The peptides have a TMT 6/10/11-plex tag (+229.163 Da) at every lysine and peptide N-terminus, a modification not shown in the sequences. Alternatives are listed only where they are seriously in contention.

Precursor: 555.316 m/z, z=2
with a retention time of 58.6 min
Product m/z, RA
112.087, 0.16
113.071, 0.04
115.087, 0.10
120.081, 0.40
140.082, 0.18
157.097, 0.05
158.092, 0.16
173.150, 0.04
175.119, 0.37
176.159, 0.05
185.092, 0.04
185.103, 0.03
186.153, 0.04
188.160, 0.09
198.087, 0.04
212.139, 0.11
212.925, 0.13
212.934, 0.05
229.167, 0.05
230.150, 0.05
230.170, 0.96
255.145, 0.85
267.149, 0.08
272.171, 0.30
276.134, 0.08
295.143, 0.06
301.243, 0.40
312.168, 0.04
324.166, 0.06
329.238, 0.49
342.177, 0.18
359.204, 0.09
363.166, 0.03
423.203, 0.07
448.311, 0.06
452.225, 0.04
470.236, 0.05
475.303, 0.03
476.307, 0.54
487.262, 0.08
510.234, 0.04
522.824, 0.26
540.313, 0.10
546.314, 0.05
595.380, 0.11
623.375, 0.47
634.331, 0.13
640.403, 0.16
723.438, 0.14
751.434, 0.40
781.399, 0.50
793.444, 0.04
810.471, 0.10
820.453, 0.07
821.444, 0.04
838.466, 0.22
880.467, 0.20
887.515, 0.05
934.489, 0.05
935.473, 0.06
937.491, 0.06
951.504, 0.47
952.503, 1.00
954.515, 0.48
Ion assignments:
| m/z | ion |
|---|---|
| 112.087 | immonium R-NH3 |
| 120.081 | immonium F |
| 157.097 | internal SP-CO |
| 158.092 | y1-NH3 |
| 175.119 | y1 |
| 185.092 | internal SP |
| 230.170 | intact tag |
| 255.145 | y2-NH3 |
| 267.149 | internal FF-CO |
| 272.171 | y2 |
| 276.134 | internal FQ |
| 295.143 | internal FF |
| 301.243 | a1 |
| 329.238 | b1 |
| 342.177 | y3-NH3 |
| 359.204 | y3 |
| 363.166 | internal FQS |
| 423.203 | internal FFQ |
| 448.311 | a2 |
| 470.236 | y4-NH3 |
| 476.307 | b2 |
| 487.262 | y4 |
| 510.234 | internal FFQS |
| 546.314 | precursor-H2O^2 |
| 595.380 | a3 |
| 623.375 | b3 |
| 634.331 | y5 |
| 723.438 | a4 |
| 751.434 | b4 |
| 781.399 | y6 |
| 810.471 | a5 |
| 820.453 | b5-H2O |
| 821.444 | b5-NH3 |
| 838.466 | b5 |
Likeliest peptide: VFFQSPR, probability 99%
Formula: C50[13C]4H81N12[15N]O12
Monoisotopic mass: 1108.6232 Da
Share of listed intensity explained: 66%
Backbone bonds with an ion: 6 of 6
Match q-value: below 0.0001

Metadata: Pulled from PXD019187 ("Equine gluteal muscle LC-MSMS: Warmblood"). The sample was taken from Equus caballus. The sample: strain: Warmblood; material: gluteus medius muscle; mixed groups: myofibrillar myopathy and control horses in one TMT10 set; extract: RIPA buffer protein extract, tryptic peptides. Protease for the digest: trypsin. Spectrometer: Q Exactive HF.